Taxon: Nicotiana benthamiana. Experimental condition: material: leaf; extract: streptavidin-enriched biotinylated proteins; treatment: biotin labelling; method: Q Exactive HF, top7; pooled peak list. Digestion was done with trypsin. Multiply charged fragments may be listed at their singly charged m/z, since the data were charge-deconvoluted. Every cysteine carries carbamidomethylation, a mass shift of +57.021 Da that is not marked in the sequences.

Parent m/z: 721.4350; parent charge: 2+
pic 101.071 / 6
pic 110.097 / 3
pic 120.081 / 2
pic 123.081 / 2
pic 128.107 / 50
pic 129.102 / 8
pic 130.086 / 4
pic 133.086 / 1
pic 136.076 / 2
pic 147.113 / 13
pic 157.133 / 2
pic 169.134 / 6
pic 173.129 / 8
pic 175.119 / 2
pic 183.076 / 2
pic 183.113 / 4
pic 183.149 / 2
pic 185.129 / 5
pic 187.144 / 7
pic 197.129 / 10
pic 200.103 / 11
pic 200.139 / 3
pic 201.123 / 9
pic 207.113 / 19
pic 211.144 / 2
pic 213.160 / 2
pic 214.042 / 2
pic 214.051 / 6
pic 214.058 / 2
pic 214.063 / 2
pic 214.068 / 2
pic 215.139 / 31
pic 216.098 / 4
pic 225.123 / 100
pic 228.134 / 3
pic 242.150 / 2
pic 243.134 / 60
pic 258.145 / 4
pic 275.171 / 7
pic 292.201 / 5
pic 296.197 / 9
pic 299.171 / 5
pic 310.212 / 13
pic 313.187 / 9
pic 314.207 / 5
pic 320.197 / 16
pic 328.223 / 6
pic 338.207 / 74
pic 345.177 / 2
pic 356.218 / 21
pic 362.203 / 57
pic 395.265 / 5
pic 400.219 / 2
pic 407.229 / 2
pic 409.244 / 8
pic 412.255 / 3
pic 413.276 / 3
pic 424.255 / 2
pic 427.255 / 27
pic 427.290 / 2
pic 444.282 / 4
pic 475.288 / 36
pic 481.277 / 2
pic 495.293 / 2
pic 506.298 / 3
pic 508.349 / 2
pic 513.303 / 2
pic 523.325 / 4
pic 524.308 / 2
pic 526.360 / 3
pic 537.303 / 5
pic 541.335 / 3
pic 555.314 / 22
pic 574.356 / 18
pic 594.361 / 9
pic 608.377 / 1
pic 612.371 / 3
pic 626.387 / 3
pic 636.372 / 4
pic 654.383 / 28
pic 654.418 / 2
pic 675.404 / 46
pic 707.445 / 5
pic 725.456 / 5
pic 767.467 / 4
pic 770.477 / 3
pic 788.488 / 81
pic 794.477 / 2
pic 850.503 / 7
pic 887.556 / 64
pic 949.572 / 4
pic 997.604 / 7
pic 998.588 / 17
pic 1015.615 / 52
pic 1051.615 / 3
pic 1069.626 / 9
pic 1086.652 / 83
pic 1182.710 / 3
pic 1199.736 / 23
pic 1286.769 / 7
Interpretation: [+42.0106]-LSIAQVLTVISQK
Certainty: 75%
Lower-ranked matches: none
Marked peaks: 147.113 (y1 +K), 275.171 (y2 +Q), 362.203 (y3 +S), 475.288 (y4 +I), 574.356 (y5 +V), 675.404 (y6 +T), 338.207 (y6++), 788.488 (y7 +L), 887.556 (y8 +V), 444.282 (y8++), 1015.615 (y9 +Q), 1086.652 (y10 +A), 1199.736 (y11 +I), 1286.769 (y12 +S), 243.134 (b2 +[+42.0106]-LS), 356.218 (b3 +I), 427.255 (b4 +A), 555.314 (b5 +Q), 654.383 (b6 +V), 767.467 (b7 +L), 129.102 (y1-H2O), 130.086 (y1-NH3), 258.145 (y2-NH3), 345.177 (y3-NH3), 770.477 (y7-H2O), 997.604 (y9-H2O), 998.588 (y9-NH3), 1069.626 (y10-NH3), 1182.710 (y11-NH3), 225.123 (b2-H2O), 409.244 (b4-H2O), 537.303 (b5-H2O), 636.372 (b6-H2O), 850.503 (b8-H2O), 949.572 (b9-H2O), 128.107 (a1), 215.139 (a2), 328.223 (a3), 626.387 (a6), 157.133 (IA-CO internal), 173.129 (SI-CO internal), 183.113 (SI-H2O internal), 185.129 (IA internal), 200.103 (AQ internal), 200.139 (QV-CO internal), 201.123 (SI internal), 213.160 (VL internal), 216.098 (SQ internal), 228.134 (QV internal), 296.197 (VLT-H2O internal), 299.171 (AQV internal), 313.187 (IAQ internal), 314.207 (VLT internal), 400.219 (SIAQ internal), 412.255 (IAQV internal), 413.276 (VLTV internal), 427.290 (LTVI internal), 101.071 (imm Q)